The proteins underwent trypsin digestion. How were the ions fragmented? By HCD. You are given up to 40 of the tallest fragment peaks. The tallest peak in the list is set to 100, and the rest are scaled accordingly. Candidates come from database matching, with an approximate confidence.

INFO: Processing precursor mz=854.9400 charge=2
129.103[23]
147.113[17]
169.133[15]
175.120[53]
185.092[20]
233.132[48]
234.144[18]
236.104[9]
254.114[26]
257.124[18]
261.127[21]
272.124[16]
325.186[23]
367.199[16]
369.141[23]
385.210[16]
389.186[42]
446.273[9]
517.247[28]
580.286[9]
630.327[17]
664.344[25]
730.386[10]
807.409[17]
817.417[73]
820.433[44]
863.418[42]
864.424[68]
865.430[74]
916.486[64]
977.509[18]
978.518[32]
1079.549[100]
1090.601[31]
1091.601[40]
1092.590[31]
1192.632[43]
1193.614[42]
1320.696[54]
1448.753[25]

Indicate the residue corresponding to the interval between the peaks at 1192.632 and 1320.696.
Observed 128.064, residue mass 128.059, matched to glutamine (Q).

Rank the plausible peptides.
* M[Oxidation]LQQLYVSQNAIER (confident, 99%)

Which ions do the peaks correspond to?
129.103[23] unknown
147.113[17] unknown
169.133[15] unknown
175.120[53] y1
185.092[20] unknown
233.132[48] a2
234.144[18] unknown
236.104[9] unknown
254.114[26] unknown
257.124[18] QQ internal
261.127[21] b2
272.124[16] unknown
325.186[23] b3-64
367.199[16] unknown
369.141[23] unknown
385.210[16] unknown
389.186[42] b3
446.273[9] unknown
517.247[28] b4
580.286[9] unknown
630.327[17] b5
664.344[25] unknown
730.386[10] y6
807.409[17] unknown
817.417[73] y7
820.433[44] unknown
863.418[42] unknown
864.424[68] unknown
865.430[74] unknown
916.486[64] y8
977.509[18] unknown
978.518[32] unknown
1079.549[100] y9
1090.601[31] unknown
1091.601[40] unknown
1092.590[31] unknown
1192.632[43] y10
1193.614[42] unknown
1320.696[54] y11
1448.753[25] y12